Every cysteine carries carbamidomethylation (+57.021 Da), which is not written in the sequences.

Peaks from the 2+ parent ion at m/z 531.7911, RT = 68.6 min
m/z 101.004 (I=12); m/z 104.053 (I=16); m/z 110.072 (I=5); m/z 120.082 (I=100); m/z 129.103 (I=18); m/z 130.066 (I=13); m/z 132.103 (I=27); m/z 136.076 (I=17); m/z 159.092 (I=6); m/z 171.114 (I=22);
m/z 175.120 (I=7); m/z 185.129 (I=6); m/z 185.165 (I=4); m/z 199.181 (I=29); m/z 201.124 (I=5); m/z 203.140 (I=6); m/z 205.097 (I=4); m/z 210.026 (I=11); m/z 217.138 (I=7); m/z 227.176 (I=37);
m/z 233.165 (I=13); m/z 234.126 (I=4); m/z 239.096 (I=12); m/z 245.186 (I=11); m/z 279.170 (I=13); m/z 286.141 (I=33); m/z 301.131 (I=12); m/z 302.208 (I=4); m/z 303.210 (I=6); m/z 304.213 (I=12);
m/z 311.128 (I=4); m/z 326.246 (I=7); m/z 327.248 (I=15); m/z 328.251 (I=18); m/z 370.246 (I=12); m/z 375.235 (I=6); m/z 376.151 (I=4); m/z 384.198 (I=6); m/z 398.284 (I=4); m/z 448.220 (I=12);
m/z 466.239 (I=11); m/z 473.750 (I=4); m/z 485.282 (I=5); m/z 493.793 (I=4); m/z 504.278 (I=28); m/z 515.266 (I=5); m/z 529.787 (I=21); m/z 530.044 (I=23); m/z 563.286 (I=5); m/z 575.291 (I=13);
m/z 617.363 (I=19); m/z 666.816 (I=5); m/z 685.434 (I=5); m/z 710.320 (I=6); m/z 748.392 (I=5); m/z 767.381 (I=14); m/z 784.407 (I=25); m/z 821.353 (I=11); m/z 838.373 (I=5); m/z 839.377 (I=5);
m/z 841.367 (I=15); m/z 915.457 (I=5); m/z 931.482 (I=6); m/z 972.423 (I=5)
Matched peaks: none
Rank 1: unidentified

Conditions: Material from Homo sapiens was analysed. Recorded for this sample: material: tracheal aspirate; clinical group: intubated premature infant with lung injury. Proteins were subjected to digestion with trypsin. Instrument: Q Exactive; fragmentation: HCD.